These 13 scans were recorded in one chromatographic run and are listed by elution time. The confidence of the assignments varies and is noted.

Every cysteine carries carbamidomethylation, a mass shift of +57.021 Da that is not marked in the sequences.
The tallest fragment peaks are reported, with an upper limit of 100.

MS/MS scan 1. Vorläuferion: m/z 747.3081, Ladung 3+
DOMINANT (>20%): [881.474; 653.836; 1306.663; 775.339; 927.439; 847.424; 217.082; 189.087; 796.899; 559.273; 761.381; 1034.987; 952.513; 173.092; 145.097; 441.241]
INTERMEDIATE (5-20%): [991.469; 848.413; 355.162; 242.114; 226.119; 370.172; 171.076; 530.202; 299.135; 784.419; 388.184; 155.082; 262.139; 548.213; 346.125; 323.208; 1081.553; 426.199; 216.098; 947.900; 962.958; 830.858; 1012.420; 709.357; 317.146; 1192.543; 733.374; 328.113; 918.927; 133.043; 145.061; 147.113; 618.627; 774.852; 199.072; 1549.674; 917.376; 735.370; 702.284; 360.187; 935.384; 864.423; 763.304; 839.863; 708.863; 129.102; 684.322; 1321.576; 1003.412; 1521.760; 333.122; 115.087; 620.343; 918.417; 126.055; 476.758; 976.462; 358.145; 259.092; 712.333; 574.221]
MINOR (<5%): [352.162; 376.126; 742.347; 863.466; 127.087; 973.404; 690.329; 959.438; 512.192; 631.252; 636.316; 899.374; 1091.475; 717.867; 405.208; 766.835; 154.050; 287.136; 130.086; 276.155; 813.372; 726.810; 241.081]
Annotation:
* 147.113 = y1
* 276.155 = y2
* 733.374 = y6
* 848.413 = y7
* 976.462 = y8
* 1091.475 = y9
* 1192.543 = y10
* 1321.576 = y11
* 726.810 = y12++
* 1549.674 = y13
* 775.339 = y13++
* 839.863 = y14++
* 947.900 = y16++
* 1012.420 = y17++
* 217.082 = b2
* 346.125 = b3
* 129.102 = y1-H2O
* 130.086 = y1-NH3
* 959.438 = y8-NH3
* 766.835 = y13-NH3++
* 830.858 = y14-H2O++
* 1003.412 = y17-H2O++
* 199.072 = b2-H2O
* 328.113 = b3-H2O
* 189.087 = a2
* 358.145 = int. EPM
* 574.221 = int. PMETD
First choice: SEESEEPMETDQN(deam)AKEEEK - 0.95
Chemical formula: C88H138N22O44S

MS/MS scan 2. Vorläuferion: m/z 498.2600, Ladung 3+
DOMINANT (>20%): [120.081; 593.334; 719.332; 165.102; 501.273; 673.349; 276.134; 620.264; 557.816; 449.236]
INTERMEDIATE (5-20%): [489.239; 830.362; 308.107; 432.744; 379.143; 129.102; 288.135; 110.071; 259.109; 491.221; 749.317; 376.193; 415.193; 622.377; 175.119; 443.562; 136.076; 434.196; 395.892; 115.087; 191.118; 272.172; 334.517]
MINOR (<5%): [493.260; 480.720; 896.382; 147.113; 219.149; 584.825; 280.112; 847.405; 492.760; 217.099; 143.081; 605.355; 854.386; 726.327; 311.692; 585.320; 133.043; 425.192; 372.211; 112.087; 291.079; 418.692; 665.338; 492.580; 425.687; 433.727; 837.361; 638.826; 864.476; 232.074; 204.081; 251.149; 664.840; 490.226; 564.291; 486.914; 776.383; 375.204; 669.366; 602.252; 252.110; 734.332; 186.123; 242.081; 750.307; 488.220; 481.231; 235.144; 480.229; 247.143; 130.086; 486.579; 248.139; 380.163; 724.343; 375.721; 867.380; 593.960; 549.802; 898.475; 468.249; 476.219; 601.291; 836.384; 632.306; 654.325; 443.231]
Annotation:
* 175.119 = y1
* 272.172 = y2
* 622.377 = y5
* 311.692 = y5++
* 375.721 = y6++
* 864.476 = y7
* 432.744 = y7++
* 501.273 = y8++
* 557.816 = y9++
* 372.211 = y9+++
* 593.334 = y10++
* 395.892 = y10+++
* 673.349 = y11++
* 449.236 = y11+++
* 308.107 = b2
* 379.143 = b3
* 605.355 = y5-NH3
* 492.760 = y8-NH3++
* 584.825 = y10-NH3++
* 664.840 = y11-NH3++
* 280.112 = a2
* 492.580 = prec-NH3+++
* 204.081 = int. CA-CO
* 232.074 = int. CA
* 251.149 = int. LH
* 252.110 = int. HN
* 110.071 = H immonium
* 112.087 = R-NH3 immonium
* 120.081 = F immonium
* 133.043 = C(cam) immonium
* 493.260 = y8-NH3++ 13C
* 665.338 = y11-NH3++ 13C
First choice: FCALHNQPPRPR - 0.99
Chemical formula: C65H101N23O16S

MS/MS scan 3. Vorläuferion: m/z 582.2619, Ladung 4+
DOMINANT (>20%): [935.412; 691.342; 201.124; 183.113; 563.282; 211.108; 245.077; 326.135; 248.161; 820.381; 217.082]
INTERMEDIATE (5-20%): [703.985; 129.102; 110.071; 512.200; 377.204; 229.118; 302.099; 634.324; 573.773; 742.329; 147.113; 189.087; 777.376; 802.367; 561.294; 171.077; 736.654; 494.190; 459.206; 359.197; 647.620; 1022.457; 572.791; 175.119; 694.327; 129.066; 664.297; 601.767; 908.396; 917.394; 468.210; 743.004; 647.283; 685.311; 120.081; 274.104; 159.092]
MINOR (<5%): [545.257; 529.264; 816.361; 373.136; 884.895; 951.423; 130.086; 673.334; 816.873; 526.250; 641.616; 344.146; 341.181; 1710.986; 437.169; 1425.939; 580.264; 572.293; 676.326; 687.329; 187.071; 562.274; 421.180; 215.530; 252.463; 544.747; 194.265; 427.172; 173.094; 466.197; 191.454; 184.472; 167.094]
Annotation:
* 175.119 = y1
* 561.294 = y5
* 676.326 = y6
* 777.376 = y7
* 1022.457 = y9
* 580.264 = y10++
* 816.361 = y15++
* 884.895 = y16++
* 647.283 = y18+++
* 703.985 = y20+++
* 742.329 = y21+++
* 217.082 = b2
* 274.104 = b3
* 189.087 = a2
* 110.071 = H immonium
* 647.620 = y18+++ 13C
First choice: TN(deam)GLGNHANESAHNMTDGLSER - 0.95
Chemical formula: C91H144N32O38S

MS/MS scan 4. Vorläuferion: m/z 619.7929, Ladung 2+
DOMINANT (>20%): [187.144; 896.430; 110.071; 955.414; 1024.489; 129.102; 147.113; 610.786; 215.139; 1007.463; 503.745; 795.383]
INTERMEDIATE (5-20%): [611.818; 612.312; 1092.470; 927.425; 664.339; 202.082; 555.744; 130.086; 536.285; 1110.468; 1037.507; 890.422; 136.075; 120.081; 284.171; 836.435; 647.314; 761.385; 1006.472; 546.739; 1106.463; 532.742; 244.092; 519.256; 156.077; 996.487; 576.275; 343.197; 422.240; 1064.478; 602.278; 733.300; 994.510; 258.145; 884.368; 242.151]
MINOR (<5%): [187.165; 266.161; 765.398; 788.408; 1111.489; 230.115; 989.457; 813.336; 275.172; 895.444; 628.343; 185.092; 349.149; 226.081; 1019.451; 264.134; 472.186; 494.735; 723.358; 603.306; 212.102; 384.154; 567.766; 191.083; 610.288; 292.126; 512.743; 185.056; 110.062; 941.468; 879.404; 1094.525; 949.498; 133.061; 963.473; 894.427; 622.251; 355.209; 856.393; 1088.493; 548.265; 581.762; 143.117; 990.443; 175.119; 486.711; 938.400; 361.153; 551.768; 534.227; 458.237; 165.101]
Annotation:
* 147.113 = y1
* 284.171 = y2
* 355.209 = y3
* 761.385 = y7
* 890.422 = y8
* 1037.507 = y9
* 519.256 = y9++
* 576.275 = y10++
* 202.082 = b2
* 349.149 = b3
* 813.336 = b7
* 884.368 = b8
* 955.414 = b9
* 1092.470 = b10
* 546.739 = b10++
* 129.102 = y1-H2O
* 130.086 = y1-NH3
* 266.161 = y2-H2O
* 567.766 = y10-NH3++
* 185.056 = b2-NH3
* 938.400 = b9-NH3
* 1064.478 = a10
* 610.786 = prec-H2O++
* 110.071 = H immonium
* 120.081 = F immonium
First choice: SNFEEALAAHK with a sodium ion in place of a proton (+21.982 Da) (unlocalised) - 0.90

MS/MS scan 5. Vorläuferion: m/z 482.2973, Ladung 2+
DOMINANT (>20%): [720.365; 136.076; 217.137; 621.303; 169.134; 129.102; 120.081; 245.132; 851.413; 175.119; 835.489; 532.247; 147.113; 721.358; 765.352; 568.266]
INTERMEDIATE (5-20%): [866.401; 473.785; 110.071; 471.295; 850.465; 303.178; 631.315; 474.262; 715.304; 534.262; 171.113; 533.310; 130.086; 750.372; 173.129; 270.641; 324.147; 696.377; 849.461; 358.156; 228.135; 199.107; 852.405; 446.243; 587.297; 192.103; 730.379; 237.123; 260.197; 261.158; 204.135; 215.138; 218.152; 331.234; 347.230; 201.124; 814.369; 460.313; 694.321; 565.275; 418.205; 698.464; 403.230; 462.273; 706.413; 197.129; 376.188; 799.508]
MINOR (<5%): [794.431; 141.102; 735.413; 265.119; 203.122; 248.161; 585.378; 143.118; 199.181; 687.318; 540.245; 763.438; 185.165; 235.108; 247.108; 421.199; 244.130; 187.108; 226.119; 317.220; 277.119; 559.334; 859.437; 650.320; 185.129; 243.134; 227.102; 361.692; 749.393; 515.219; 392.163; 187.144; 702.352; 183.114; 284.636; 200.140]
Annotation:
* 147.113 = y1
* 260.197 = y2
* 347.230 = y3
* 460.313 = y4
* 835.489 = y7
* 244.130 = b2
* 129.102 = y1-H2O
* 130.086 = y1-NH3
* 226.119 = b2-H2O
* 227.102 = b2-NH3
* 473.785 = prec-NH3++
* 120.081 = F immonium
First choice: KDFLLSLK - 0.85
Chemical formula: C46H78N10O12

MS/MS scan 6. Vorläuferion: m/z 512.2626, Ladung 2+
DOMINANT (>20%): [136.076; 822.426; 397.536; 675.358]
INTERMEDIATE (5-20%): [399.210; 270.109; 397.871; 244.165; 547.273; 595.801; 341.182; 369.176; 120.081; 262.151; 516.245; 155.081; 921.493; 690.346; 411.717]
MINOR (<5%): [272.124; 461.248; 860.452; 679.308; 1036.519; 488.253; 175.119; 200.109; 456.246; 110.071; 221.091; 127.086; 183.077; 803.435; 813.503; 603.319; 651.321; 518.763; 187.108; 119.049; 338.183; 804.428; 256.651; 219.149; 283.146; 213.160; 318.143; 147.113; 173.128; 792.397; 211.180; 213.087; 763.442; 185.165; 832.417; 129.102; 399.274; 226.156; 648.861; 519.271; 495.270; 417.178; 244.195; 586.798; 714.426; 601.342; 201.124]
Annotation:
* 147.113 = y1
* 244.165 = y2
* 456.246 = y4
* 603.319 = y5
* 690.346 = y6
* 803.435 = y7
* 860.452 = y8
* 221.091 = b2
* 129.102 = y1-H2O
* 226.156 = y2-H2O
* 341.182 = y3-H2O
* 120.081 = F immonium
* 136.076 = Y immonium
First choice: YGISFPDPK - 0.95
Chemical formula: C49H70N10O14

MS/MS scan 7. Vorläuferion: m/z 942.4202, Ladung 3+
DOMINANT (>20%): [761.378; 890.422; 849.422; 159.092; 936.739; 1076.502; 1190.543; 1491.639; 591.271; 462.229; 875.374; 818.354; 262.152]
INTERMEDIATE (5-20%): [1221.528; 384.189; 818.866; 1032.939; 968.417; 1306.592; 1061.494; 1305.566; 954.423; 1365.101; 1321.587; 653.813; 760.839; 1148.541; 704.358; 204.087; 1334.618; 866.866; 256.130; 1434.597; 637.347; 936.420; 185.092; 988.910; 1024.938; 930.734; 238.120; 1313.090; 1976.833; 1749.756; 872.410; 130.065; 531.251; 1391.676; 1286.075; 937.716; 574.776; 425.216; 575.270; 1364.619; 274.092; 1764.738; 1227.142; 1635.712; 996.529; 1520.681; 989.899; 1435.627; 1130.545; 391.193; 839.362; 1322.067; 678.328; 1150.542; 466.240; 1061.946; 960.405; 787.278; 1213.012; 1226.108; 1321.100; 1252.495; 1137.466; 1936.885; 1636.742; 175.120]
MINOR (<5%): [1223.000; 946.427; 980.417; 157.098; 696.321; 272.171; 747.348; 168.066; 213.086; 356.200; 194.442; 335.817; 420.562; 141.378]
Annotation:
* 175.120 = y1
* 262.152 = y2
* 391.193 = y3
* 462.229 = y4
* 591.271 = y5
* 704.358 = y6
* 761.378 = y7
* 890.422 = y8
* 1076.502 = y9
* 1190.543 = y10
* 1305.566 = y11
* 1434.597 = y12
* 1491.639 = y13
* 839.362 = y14++
* 1764.738 = y15
* 1976.833 = y17
* 988.910 = y17++
* 1221.528 = y21++
* 1321.100 = y23++
* 1364.619 = y24++
* 185.092 = b2
* 256.130 = b3
* 384.189 = b4
* 637.347 = b6
* 849.422 = b8
* 425.216 = b8++
* 1061.494 = b10
* 531.251 = b10++
* 1148.541 = b11
* 574.776 = b11++
* 1334.618 = b12
* 696.321 = b13++
* 1520.681 = b14
* 760.839 = b14++
* 1635.712 = b15
* 818.354 = b15++
* 1749.756 = b16
* 875.374 = b16++
* 968.417 = b17++
* 1032.939 = b18++
* 872.410 = y8-H2O
* 980.417 = y17-NH3++
* 1213.012 = y21-NH3++
* 238.120 = b3-H2O
* 1130.545 = b11-H2O
* 866.866 = b16-NH3++
* 157.098 = a2
* 936.420 = prec-H2O+++
* 936.739 = prec-NH3+++
* 213.086 = int. PD
* 466.240 = int. PRPD
* 159.092 = W immonium
First choice: PSAQPRPDPDSWGEDNWEGLEAESR - 0.99
Chemical formula: C120H173N35O45

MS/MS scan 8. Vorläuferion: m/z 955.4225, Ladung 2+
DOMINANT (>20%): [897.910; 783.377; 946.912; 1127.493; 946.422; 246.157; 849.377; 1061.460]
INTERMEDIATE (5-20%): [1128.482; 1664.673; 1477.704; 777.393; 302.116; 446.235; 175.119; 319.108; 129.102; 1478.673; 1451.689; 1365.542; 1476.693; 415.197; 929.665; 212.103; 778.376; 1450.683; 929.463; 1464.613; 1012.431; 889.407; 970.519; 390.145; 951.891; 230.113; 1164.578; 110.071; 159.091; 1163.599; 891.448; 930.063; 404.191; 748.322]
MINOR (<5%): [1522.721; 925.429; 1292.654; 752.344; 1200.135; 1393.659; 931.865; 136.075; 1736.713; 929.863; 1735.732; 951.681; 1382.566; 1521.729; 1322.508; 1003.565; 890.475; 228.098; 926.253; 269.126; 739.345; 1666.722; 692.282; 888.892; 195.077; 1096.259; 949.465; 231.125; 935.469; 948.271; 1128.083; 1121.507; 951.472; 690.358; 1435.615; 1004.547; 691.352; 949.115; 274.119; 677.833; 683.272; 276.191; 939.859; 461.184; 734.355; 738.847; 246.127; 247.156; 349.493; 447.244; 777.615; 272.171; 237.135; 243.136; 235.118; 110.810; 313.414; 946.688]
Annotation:
* 175.119 = y1
* 246.157 = y2
* 446.235 = y4
* 783.377 = y7
* 1061.460 = y9
* 1382.566 = y12
* 748.322 = y13++
* 897.910 = y15++
* 302.116 = b2
* 415.197 = b3
* 849.377 = b7
* 1012.431 = b8
* 1464.613 = b12
* 1664.673 = b14
* 1735.732 = b15
* 1365.542 = y12-NH3
* 683.272 = y12-NH3++
* 888.892 = y15-H2O++
* 889.407 = y15-NH3++
* 274.119 = a2
* 946.422 = prec-H2O++
* 946.912 = prec-NH3++
* 110.071 = H immonium
* 136.075 = Y immonium
* 159.091 = W immonium
First choice: DWILPSDYDHAEAEAR with a sodium ion in place of a proton (+21.982 Da) (unlocalised) - 0.90

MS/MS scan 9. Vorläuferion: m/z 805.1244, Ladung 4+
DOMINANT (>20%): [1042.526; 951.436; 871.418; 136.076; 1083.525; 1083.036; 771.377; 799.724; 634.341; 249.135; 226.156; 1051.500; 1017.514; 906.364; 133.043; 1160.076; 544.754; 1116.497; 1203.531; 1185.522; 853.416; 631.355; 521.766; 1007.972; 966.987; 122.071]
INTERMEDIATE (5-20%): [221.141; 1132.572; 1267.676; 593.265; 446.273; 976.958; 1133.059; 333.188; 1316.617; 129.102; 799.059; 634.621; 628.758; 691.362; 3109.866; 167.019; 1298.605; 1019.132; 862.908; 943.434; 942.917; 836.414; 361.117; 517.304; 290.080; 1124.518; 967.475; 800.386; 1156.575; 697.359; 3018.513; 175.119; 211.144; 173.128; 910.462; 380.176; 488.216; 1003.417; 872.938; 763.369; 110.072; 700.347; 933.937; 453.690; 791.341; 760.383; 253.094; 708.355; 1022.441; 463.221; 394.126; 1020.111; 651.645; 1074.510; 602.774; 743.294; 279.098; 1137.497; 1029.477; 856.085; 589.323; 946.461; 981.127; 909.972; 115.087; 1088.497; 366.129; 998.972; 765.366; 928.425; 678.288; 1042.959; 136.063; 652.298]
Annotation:
* 175.119 = y1
* 333.188 = y3
* 446.273 = y4
* 517.304 = y5
* 631.355 = y6
* 1042.526 = y10
* 521.766 = y10++
* 1267.676 = y12
* 634.341 = y12++
* 691.362 = y13++
* 771.377 = y14++
* 871.418 = y16++
* 951.436 = y17++
* 634.621 = y17+++
* 1007.972 = y18++
* 1051.500 = y19++
* 1156.575 = y21++
* 279.098 = b2
* 394.126 = b3
* 791.341 = b6
* 906.364 = b7
* 453.690 = b7++
* 1003.417 = b8
* 1116.497 = b9
* 1203.531 = b10
* 1316.617 = b11
* 862.908 = y16-NH3++
* 942.917 = y17-NH3++
* 998.972 = y18-H2O++
* 1185.522 = b10-H2O
* 593.265 = b10-H2O++
* 1298.605 = b11-H2O
* 366.129 = a3
* 211.144 = int. PL
* 226.156 = int. PK
* 253.094 = int. HD
* 290.080 = int. CE
* 361.117 = int. CEA
* 110.072 = H immonium
* 133.043 = C(cam) immonium
* 136.076 = Y immonium
First choice: YN(deam)DFLHDPLSLCEACNPKPNAENAISAR - 0.98
Chemical formula: C137H209N39O47S2

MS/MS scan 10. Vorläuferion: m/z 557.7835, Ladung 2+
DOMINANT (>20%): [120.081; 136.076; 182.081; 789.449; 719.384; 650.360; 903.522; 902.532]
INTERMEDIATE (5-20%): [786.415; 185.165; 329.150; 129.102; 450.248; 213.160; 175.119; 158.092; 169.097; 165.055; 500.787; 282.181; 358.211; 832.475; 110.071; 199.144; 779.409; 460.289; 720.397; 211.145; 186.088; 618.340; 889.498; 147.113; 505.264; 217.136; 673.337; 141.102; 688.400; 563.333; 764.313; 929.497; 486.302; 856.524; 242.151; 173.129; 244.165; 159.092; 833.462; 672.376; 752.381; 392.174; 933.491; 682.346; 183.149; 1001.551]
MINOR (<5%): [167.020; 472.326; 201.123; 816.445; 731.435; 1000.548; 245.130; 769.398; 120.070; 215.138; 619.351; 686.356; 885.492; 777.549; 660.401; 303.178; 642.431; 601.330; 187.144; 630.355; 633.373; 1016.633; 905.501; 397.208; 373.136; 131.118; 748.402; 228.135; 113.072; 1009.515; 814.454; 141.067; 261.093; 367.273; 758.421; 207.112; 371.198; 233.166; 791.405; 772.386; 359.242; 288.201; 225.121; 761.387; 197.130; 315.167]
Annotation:
* 182.081 = y1
* 329.150 = y2
* 686.356 = y5
* 814.454 = y6
* 186.088 = b2
* 673.337 = b6
* 786.415 = b7
* 933.491 = b8
* 769.398 = b7-NH3
* 158.092 = a2
* 758.421 = a7
* 315.167 = int. ADK
* 358.211 = int. PFL
* 120.081 = F immonium
* 136.076 = Y immonium
First choice: NADKPFLFY - 0.75

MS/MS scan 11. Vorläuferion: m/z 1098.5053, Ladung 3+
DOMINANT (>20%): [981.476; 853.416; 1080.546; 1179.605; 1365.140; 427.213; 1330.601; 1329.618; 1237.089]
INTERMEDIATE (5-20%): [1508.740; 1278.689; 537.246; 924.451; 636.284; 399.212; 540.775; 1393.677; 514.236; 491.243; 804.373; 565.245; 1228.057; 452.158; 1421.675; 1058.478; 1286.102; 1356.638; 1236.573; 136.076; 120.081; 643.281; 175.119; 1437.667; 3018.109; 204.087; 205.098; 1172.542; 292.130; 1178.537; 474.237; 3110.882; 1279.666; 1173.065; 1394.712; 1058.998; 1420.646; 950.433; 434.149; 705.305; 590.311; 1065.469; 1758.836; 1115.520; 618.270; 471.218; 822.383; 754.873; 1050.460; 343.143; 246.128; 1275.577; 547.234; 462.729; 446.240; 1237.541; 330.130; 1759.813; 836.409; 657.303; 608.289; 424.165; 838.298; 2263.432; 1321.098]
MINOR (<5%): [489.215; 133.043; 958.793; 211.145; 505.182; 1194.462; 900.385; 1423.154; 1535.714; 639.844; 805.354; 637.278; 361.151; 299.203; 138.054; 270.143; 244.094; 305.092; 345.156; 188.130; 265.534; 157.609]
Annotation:
* 175.119 = y1
* 399.212 = y3
* 514.236 = y4
* 643.281 = y5
* 853.416 = y7
* 427.213 = y7++
* 924.451 = y8
* 462.729 = y8++
* 981.476 = y9
* 491.243 = y9++
* 1080.546 = y10
* 540.775 = y10++
* 1179.605 = y11
* 590.311 = y11++
* 1278.689 = y12
* 639.844 = y12++
* 1508.740 = y14
* 754.873 = y14++
* 836.409 = y15++
* 1758.836 = y16
* 1058.478 = y19++
* 1172.542 = y21++
* 1236.573 = y22++
* 1286.102 = y23++
* 1329.618 = y24++
* 1365.140 = y25++
* 1421.675 = y26++
* 205.098 = b2
* 292.130 = b3
* 452.158 = b4
* 565.245 = b5
* 636.284 = b6
* 822.383 = b8
* 950.433 = b9
* 1065.469 = b10
* 1420.646 = b13
* 1228.057 = y22-NH3++
* 1321.098 = y24-NH3++
* 1356.638 = y25-NH3++
* 434.149 = b4-H2O
* 547.234 = b5-H2O
* 618.270 = b6-H2O
* 705.305 = b7-H2O
* 804.373 = b8-H2O
* 1275.577 = b12-NH3
* 424.165 = a4
* 608.289 = a6
* 211.145 = int. PL
* 244.094 = int. QD
* 305.092 = int. GSC
* 330.130 = int. N(deam)DV
* 471.218 = int. QDLN
* 120.081 = F immonium
* 133.043 = C(cam) immonium
* 136.076 = Y immonium
First choice: FGSCIASVQDLNQDSYN(deam)DVVVGAPLEDSHR - 0.80

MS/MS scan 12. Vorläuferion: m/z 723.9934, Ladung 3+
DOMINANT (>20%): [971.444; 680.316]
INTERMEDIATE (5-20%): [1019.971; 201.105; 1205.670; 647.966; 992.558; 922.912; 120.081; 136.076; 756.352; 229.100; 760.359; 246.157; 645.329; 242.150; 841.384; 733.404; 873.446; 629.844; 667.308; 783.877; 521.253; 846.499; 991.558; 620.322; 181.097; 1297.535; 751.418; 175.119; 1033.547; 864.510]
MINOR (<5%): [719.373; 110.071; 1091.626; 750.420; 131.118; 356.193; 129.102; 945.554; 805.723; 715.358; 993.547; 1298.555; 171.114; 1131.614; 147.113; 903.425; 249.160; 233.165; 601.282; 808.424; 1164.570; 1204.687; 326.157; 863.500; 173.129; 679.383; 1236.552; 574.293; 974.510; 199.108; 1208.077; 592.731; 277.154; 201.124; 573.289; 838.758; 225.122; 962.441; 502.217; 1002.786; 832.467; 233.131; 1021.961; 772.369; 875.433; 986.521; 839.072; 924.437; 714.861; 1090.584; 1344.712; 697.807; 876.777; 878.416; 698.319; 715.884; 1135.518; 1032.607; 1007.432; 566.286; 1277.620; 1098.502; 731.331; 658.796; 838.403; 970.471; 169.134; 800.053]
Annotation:
* 175.119 = y1
* 246.157 = y2
* 574.293 = y5
* 645.329 = y6
* 760.359 = y7
* 873.446 = y8
* 986.521 = y9
* 783.877 = y14++
* 841.384 = y15++
* 922.912 = y16++
* 971.444 = y17++
* 647.966 = y17+++
* 1019.971 = y18++
* 680.316 = y18+++
* 229.100 = b2
* 326.157 = b3
* 1297.535 = b11
* 962.441 = y17-H2O++
* 201.105 = a2
* 136.076 = Y immonium
First choice: MPPYDEETQAIIDAAQEAR and a sodium ion in place of a proton (+21.982 Da), position not fixed by the fragments - 0.90

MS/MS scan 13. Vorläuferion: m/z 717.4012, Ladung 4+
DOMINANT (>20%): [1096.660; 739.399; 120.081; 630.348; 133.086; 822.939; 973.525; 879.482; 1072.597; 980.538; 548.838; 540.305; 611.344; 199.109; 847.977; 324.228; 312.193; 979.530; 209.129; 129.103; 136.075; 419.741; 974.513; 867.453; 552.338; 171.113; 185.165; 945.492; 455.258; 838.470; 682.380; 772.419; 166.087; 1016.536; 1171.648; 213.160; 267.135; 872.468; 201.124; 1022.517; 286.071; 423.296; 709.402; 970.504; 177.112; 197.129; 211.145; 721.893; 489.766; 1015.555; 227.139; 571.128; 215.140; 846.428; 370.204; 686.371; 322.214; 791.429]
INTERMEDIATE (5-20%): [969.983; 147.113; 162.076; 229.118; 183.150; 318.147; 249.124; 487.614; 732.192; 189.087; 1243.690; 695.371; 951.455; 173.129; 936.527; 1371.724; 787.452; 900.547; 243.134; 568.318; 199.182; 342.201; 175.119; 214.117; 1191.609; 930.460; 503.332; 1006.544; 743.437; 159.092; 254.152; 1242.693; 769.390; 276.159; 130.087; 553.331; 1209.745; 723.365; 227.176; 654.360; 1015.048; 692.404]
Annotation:
* 147.113 = y1
* 276.159 = y2
* 630.348 = y5
* 743.437 = y6
* 872.468 = y7
* 973.525 = y8
* 1072.597 = y9
* 1171.648 = y10
* 1242.693 = y11
* 1371.724 = y12
* 686.371 = y12++
* 721.893 = y13++
* 772.419 = y14++
* 822.939 = y15++
* 879.482 = y16++
* 979.530 = y18++
* 1015.048 = y19++
* 199.109 = b2
* 312.193 = b3
* 540.305 = b5
* 611.344 = b6
* 682.380 = b7
* 739.399 = b8
* 838.470 = b9
* 129.103 = y1-H2O
* 130.087 = y1-NH3
* 1006.544 = y19-NH3++
* 171.113 = a2
* 342.201 = int. LLD
* 1015.555 = y19++ 13C
* 1243.690 = y11 13C
First choice: (+26)-TALLDAAGVASLLTTAEAVVTEIPKEEK - 0.85

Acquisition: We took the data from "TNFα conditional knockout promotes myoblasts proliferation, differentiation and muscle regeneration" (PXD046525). The specimen is from Mus musculus. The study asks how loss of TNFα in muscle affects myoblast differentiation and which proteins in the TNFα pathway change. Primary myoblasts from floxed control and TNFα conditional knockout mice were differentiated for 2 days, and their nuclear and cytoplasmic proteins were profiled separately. Conditions of this sample: material: primary myoblasts; genotype: floxed control (Tnf flox); time: 2 days differentiation; extract: cytoplasmic protein fraction. Protein digestion was performed with trypsin. Run on Orbitrap Exploris 480, fragmented with HCD.